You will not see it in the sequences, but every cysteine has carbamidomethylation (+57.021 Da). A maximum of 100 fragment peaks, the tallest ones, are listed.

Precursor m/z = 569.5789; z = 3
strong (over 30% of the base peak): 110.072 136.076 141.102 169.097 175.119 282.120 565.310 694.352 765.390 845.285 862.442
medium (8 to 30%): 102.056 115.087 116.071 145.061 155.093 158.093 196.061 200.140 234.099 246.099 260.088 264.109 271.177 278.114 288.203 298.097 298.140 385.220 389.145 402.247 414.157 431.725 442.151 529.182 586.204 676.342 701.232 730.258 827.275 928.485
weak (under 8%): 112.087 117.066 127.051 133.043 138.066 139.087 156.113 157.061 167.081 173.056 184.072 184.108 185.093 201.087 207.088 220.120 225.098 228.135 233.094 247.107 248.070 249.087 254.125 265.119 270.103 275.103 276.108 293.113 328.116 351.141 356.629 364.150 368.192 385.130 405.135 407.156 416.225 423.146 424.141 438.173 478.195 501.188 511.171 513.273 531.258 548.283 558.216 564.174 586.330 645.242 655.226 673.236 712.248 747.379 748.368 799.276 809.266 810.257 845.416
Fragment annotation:
immonium E 102.056
immonium H 110.072
immonium R-NH3 112.087
a2 117.066
b2-H2O 127.051
immonium C(cam) 133.043
immonium Y 136.076
internal PA-CO 141.102
b2 145.061
y1-NH3 158.093
internal PA 169.097
internal GD 173.056
y1 175.119
internal NL-CO 200.140
internal AE 201.087
internal SH-H2O 207.088
internal SH 225.098
internal NL 228.135
internal CS 248.070
a3 254.125
internal SGD 260.088
b3-H2O 264.109
internal EY-CO 265.119
internal HC-CO 270.103
y2-NH3 271.177
internal EY-H2O 275.103
internal YN 278.114
b3 282.120
y2 288.203
internal EY 293.113
internal HC 298.097
internal PAE 298.140
b7-H2O++ 328.116
b8-H2O++ 356.629
internal AEY 364.150
internal SHC 385.130
y3-NH3 385.220
internal EYN-H2O 389.145
y3 402.247
internal EYN 407.156
a4 414.157
b9++ 423.146
b4-H2O 424.141
y7++ 431.725
b4 442.151
internal AEYN 478.195
a5 501.188
b5-H2O 511.171
b5 529.182
y4-NH3 548.283
y4 565.310
b6 586.204
a7 645.242
b7-H2O 655.226
b7 673.236
y5-H2O 676.342
y5 694.352
b8-H2O 712.248
b8 730.258
y6-H2O 747.379
y6-NH3 748.368
y6 765.390
b9-H2O 827.275
b9 845.285
y7-NH3 845.416
y7 862.442
Putative peptide: GSHCSGSGDPAEYNLR (confidence 0.99)
Modifications: only the fixed ones | Precursor mass error: +2.0 ppm | Explained intensity: 83% | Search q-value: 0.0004 | Order not fixed by the main ion series: G1-S2

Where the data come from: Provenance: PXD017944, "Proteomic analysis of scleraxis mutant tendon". Sample species: Mus musculus. The sample: material: plantaris tendon; genotype: scleraxis mutant; treatment: mechanical overload; time: 14 days overload; extract: 4 M guanidine-HCl soluble fraction. Proteins were proteolysed with trypsin. The data come from Q Exactive.